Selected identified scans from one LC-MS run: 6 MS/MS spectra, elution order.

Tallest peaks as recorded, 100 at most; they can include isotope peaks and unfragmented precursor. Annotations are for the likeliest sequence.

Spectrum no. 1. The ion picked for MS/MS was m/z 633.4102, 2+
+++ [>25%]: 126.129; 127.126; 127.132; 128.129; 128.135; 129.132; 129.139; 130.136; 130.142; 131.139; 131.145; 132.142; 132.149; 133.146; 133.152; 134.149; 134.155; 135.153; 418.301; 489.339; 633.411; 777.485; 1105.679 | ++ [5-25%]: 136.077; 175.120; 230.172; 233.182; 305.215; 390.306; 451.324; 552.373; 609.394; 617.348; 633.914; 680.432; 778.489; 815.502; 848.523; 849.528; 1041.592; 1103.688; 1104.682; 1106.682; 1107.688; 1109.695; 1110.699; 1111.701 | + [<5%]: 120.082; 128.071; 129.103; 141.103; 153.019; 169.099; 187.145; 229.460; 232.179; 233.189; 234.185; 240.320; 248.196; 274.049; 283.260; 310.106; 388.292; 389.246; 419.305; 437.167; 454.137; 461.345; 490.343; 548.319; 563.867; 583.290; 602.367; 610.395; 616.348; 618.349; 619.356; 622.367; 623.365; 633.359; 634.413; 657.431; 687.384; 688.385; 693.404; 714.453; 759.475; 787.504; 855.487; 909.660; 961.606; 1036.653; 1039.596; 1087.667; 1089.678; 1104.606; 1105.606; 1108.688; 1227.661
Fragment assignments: reporter (126.13), reporter (127.13), reporter (127.13), reporter (128.13), reporter (128.14), reporter (129.13), reporter (129.14), reporter (130.14), reporter (130.14), reporter (131.14), reporter (131.15), reporter (132.14), reporter (132.15), reporter (133.15), reporter (133.15), reporter (134.15), reporter (134.16), reporter (135.15), internal-AP-CO (141.10), internal-AP (169.10), tag ion (305.22), y5++ (389.25), a1+ (390.31), b1+ (418.30), b1+ isotope (419.31), y1+ (451.32), a2+ (461.35), b2+ (489.34), b2+ isotope (490.34), y2+ (552.37), y3+ (609.39), y3+ isotope (610.40), parent++ (633.41), parent++ isotope (633.91), parent++ 2nd isotope (634.41), b4+ (657.43), y4+ (680.43), b5+ (714.45), y5-H2O+ (759.48), y5+ (777.49), y5+ isotope (778.49), a6+ (787.50), b6+ (815.50), y6+ (848.52), y6+ isotope (849.53)
Peptide: [TMTpro]-LAPAGTK[TMTpro] (prob. 0.99)
PTMs: a TMTpro tag on the N-terminus and a TMTpro tag on K7 | Precursor mass error: +4.6 ppm | Bonds covered: 6 of 6

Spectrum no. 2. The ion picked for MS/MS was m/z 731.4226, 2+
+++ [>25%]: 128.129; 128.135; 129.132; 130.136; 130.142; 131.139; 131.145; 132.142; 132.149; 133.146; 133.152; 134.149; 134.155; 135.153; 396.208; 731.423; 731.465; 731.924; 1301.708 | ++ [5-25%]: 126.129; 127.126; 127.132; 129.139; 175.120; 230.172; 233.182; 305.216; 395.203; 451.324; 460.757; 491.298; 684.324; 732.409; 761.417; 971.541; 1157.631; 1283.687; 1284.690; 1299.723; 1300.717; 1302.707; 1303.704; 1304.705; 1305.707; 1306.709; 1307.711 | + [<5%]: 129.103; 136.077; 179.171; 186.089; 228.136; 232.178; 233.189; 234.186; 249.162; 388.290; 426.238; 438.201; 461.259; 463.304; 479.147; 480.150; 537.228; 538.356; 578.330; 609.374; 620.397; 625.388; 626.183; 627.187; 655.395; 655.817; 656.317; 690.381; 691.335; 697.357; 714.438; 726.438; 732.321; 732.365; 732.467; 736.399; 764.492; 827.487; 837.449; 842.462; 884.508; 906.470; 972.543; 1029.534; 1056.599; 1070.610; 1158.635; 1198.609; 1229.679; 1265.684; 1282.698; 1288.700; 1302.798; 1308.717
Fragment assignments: reporter (126.13), reporter (127.13), reporter (127.13), reporter (128.13), reporter (128.14), reporter (129.13), reporter (129.14), reporter (130.14), reporter (130.14), reporter (131.14), reporter (131.15), reporter (132.14), reporter (132.15), reporter (133.15), reporter (133.15), reporter (134.15), reporter (134.16), reporter (135.15), tag ion (305.22), y1+ (451.32), a1+ (463.30), b1+ (491.30), y2+ (538.36), b2+ (578.33), y3+ (625.39), y4+ (726.44), parent++ (731.42), parent++ isotope (731.92), b4+ (736.40), y5+ (827.49), b5+ (837.45), y6+ (884.51), b6-H2O+ (906.47), y7+ (971.54), y7+ isotope (972.54)
Peptide: [TMTpro]-WSGTTSSK[TMTpro] (prob. 0.99)
PTMs: a TMTpro tag on the N-terminus and a TMTpro tag on K8 | Precursor mass error: +12.7 ppm | Bonds covered: 7 of 7

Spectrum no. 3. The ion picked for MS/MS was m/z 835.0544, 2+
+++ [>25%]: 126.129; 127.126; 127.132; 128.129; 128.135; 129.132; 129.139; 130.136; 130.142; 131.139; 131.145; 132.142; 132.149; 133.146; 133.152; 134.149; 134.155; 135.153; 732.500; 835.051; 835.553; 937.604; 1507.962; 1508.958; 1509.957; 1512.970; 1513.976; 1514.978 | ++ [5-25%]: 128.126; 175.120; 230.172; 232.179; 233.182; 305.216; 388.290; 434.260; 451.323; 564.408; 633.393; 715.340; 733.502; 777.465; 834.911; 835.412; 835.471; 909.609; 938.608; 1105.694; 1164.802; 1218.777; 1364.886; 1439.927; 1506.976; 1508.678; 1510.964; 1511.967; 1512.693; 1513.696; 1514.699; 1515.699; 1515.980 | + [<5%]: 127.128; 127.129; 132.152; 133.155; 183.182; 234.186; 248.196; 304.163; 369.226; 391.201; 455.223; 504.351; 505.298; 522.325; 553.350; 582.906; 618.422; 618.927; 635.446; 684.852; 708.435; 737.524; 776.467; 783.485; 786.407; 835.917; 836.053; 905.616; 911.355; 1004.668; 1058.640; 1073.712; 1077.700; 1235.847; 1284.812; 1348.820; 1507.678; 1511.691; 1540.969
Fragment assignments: reporter (126.13), reporter (127.13), reporter (127.13), reporter (127.13), reporter (127.13), reporter (128.13), reporter (128.13), reporter (128.14), reporter (129.13), reporter (129.14), reporter (130.14), reporter (130.14), reporter (131.14), reporter (131.15), reporter (132.14), reporter (132.15), reporter (132.15), reporter (133.15), reporter (133.15), reporter (133.16), reporter (134.15), reporter (134.16), reporter (135.15), tag ion (305.22), b1+ (434.26), y1+ (451.32), b2+ (505.30), b5++ (553.35), y2+ (564.41), y5++ (582.91), y6++ (618.42), y6++ isotope (618.93), y3+ (635.45), y4+ (732.50), y4+ isotope (733.50), parent++ (835.05), parent++ isotope (835.55), parent++ 2nd isotope (836.05), a3+ (909.61), b3+ (937.60), b3+ isotope (938.61), a5+ (1077.70), b5+ (1105.69), y5+ (1164.80), b6+ (1218.78), y6+ (1235.85)
Peptide: [TMTpro]-EAK[TMTpro]PALK[TMTpro] (prob. 0.99)
PTMs: a TMTpro tag on the N-terminus, a TMTpro tag on K3 and a TMTpro tag on K7 | Precursor mass error: +11.2 ppm | Bonds covered: 6 of 6

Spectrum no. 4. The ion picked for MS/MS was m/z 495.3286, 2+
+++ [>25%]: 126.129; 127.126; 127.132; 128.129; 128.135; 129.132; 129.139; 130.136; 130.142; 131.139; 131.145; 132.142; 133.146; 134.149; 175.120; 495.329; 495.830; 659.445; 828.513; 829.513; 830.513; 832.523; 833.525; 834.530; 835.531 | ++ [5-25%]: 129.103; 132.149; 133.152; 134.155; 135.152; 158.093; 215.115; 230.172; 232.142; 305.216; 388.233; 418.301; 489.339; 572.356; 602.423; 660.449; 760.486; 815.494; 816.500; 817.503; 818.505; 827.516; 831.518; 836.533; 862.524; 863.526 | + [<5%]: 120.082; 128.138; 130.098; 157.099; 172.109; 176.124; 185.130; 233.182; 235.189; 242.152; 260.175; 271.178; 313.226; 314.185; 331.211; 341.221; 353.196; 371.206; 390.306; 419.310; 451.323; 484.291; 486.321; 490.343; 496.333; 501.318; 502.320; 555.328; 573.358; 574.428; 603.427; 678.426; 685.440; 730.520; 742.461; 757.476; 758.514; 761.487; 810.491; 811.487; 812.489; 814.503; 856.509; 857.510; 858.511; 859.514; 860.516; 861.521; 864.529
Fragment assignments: reporter (126.13), reporter (127.13), reporter (127.13), reporter (128.13), reporter (128.14), reporter (128.14), reporter (129.13), reporter (129.14), reporter (130.14), reporter (130.14), reporter (131.14), reporter (131.15), reporter (132.14), reporter (132.15), reporter (133.15), reporter (133.15), reporter (134.15), reporter (134.16), reporter (135.15), y1-NH3+ (158.09), y1+ (175.12), y1+ isotope (176.12), y2-NH3+ (215.12), y2+ (232.14), internal-ALG (242.15), tag ion (305.22), y3-NH3+ (314.19), y3+ (331.21), internal-ALGV (341.22), y4-NH3+ (371.21), y4+ (388.23), a1+ (390.31), b1+ (418.30), y5-NH3+ (484.29), parent-H2O++ (486.32), b2+ (489.34), b2+ isotope (490.34), parent++ (495.33), parent++ isotope (495.83), parent++ 2nd isotope (496.33), y5+ (501.32), y5+ isotope (502.32), y6-NH3+ (555.33), y6+ (572.36), y6+ isotope (573.36), a3+ (574.43), b3+ (602.42), b3+ isotope (603.43), b4+ (659.45), b4+ isotope (660.45), a5+ (730.52), b5+ (758.51)
Peptide: [TMTpro]-LALGVGR (prob. 0.99)
PTMs: a TMTpro tag on the N-terminus | Precursor mass error: +7.3 ppm | Bonds covered: 6 of 6

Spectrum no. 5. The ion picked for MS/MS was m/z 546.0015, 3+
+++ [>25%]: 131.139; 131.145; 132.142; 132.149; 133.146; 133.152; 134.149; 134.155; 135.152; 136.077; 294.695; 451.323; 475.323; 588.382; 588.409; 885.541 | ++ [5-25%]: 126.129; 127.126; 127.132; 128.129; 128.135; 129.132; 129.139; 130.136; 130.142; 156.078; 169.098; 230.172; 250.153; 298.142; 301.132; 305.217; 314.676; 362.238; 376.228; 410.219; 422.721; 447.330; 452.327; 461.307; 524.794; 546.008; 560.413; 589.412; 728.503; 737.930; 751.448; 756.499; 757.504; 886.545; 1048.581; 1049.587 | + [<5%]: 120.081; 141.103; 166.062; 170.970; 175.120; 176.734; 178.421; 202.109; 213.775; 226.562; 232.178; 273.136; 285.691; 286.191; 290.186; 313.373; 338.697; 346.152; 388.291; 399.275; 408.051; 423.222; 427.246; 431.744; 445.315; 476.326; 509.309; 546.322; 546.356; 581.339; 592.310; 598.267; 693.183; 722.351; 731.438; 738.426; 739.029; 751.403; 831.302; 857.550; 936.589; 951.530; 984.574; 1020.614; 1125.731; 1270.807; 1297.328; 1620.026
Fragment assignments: reporter (126.13), reporter (127.13), reporter (127.13), reporter (128.13), reporter (128.14), reporter (129.13), reporter (129.14), reporter (130.14), reporter (130.14), reporter (131.14), reporter (131.15), reporter (132.14), reporter (132.15), reporter (133.15), reporter (133.15), reporter (134.15), reporter (134.16), reporter (135.15), Imm-Y (136.08), internal-PA-CO (141.10), internal-PA (169.10), internal-YH-CO (273.14), y2++ (294.70), internal-PAE (298.14), internal-YH (301.13), tag ion (305.22), b1+ (362.24), y3++ (376.23), y4-H2O++ (431.74), a2+ (447.33), y1+ (451.32), y1+ isotope (452.33), b2+ (475.32), b2+ isotope (476.33), y6++ (524.79), a3+ (560.41), y7++ (581.34), y2+ (588.38), b3+ (588.41), b3+ isotope (589.41), internal-PAEYH (598.27), a5+ (728.50), y3+ (751.45), b5+ (756.50), b5+ isotope (757.50), a6+ (857.55), b6+ (885.54), b6+ isotope (886.55), y5+ (951.53), y6+ (1048.58), y6+ isotope (1049.59)
Peptide: [TMTpro]-GLLPAEYHK[TMTpro] (prob. 0.99)
PTMs: a TMTpro tag on the N-terminus and a TMTpro tag on K9 | Precursor mass error: +11.3 ppm | Bonds covered: 8 of 8

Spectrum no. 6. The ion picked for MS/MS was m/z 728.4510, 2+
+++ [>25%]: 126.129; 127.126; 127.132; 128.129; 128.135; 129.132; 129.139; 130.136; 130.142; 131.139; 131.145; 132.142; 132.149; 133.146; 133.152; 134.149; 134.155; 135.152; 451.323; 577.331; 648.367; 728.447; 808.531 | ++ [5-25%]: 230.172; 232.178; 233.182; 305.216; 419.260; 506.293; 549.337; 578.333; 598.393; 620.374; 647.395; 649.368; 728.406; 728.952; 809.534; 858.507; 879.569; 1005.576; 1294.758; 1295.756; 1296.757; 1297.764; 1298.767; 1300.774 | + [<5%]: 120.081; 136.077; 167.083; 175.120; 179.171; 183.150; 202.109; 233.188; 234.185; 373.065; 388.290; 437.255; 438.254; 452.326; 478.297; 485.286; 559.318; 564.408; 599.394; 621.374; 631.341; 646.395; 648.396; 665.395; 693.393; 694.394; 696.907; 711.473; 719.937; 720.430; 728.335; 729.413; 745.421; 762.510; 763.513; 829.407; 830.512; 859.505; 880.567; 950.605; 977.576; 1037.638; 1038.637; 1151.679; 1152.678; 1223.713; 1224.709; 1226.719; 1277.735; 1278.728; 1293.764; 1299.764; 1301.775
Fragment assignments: Imm-F (120.08), reporter (126.13), reporter (127.13), reporter (127.13), reporter (128.13), reporter (128.14), reporter (129.13), reporter (129.14), reporter (130.14), reporter (130.14), reporter (131.14), reporter (131.15), reporter (132.14), reporter (132.15), reporter (133.15), reporter (133.15), reporter (134.15), reporter (134.16), reporter (135.15), tag ion (305.22), b1+ (419.26), y1+ (451.32), y1+ isotope (452.33), a2+ (478.30), b2+ (506.29), a3+ (549.34), b3-H2O+ (559.32), b3+ (577.33), b3+ isotope (578.33), y2+ (598.39), y2+ isotope (599.39), a4+ (620.37), a4+ isotope (621.37), b4-NH3+ (631.34), b4+ (648.37), b4+ isotope (649.37), y3+ (711.47), parent-NH3++ (719.94), parent++ (728.45), parent++ isotope (728.95), b5+ (745.42), y4+ (808.53), y4+ isotope (809.53), a6+ (830.51), b6+ (858.51), b6+ isotope (859.51), y5+ (879.57), y5+ isotope (880.57), y6+ (950.61), a7+ (977.58), b7+ (1005.58), y7+ (1037.64), y7+ isotope (1038.64)
Peptide: [TMTpro]-NSAAPIFK[TMTpro] (prob. 0.99)
PTMs: a TMTpro tag on the N-terminus and a TMTpro tag on K8 | Precursor mass error: +9.1 ppm | Bonds covered: 7 of 7

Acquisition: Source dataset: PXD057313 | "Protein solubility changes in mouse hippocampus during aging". The biological material was derived from Mus musculus. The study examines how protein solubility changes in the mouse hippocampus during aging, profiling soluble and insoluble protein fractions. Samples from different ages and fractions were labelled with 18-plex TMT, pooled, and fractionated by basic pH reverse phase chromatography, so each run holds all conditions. Sample conditions: run type: fraction series; material: hippocampus; fraction: 7. The proteins underwent trypsin digestion. Spectra were acquired by HCD fragmentation; the instrument was Orbitrap Exploris 480.